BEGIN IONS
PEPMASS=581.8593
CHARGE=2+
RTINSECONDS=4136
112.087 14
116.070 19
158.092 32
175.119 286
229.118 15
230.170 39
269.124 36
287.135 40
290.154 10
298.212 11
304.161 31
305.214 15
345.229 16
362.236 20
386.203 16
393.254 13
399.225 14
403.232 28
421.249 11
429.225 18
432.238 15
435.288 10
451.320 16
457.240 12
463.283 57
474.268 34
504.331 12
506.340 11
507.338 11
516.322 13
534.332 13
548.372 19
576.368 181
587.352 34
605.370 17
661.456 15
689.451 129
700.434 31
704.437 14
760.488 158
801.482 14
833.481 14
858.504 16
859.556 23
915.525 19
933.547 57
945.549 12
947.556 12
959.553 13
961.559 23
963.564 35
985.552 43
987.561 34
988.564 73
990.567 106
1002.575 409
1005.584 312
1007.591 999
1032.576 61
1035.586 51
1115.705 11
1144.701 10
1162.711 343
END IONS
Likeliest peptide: [TMTpro]-GTLLAVER, 99%
Modifications: a TMTpro tag on the N-terminus
Calculated monoisotopic mass: 1161.7042 Da
Share of listed intensity explained: 37%
Bonds covered: 7 of 7
Order not shown by the fragments: none
What each peak is: 112.087 -> R-NH3 immonium; 158.092 -> y1-NH3; 175.119 -> y1; 287.135 -> y2-NH3; 298.212 -> int LLA; 304.161 -> y2; 305.214 -> tag ion; 362.236 -> b1; 386.203 -> y3-NH3; 403.232 -> y3; 435.288 -> a2; 457.240 -> y4-NH3; 463.283 -> b2; 474.268 -> y4; 548.372 -> a3; 576.368 -> b3; 587.352 -> y5; 661.456 -> a4; 689.451 -> b4; 700.434 -> y6; 760.488 -> b5; 801.482 -> y7; 859.556 -> b6; 1162.711 -> prec

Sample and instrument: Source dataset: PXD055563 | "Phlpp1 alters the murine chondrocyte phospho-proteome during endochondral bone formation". Source species: Mus musculus. Experimental condition: material: chondrocytes; extract: total protein (unenriched); fraction: 06. Digestion: trypsin. Which instrument? Orbitrap Fusion Lumos.